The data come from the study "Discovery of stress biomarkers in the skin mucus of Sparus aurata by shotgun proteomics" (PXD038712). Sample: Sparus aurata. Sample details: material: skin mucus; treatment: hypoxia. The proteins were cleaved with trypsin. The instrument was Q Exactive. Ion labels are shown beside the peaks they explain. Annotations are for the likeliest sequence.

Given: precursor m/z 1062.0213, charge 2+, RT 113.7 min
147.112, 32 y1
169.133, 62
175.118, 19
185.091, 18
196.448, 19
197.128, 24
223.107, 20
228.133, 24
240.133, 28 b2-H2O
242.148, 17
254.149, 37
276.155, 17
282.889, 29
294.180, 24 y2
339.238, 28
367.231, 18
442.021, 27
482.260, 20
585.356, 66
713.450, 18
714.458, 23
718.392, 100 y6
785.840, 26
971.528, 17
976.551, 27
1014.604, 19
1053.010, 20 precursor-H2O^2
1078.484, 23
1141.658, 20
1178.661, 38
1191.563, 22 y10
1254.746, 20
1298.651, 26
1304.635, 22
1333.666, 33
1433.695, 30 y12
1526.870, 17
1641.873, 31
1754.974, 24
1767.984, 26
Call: EKFDAVELNTEEPPMVFK
ID confidence: good
PTMs: none | Monoisotopic mass: 2122.0293 Da | Matched intensity: 23% | Cleavages seen: 5 of 17 | Source protein: Ubiquitin carboxyl-terminal hydrolase (USP14, A0A671Y160) | Observed mass: 2122.028 Da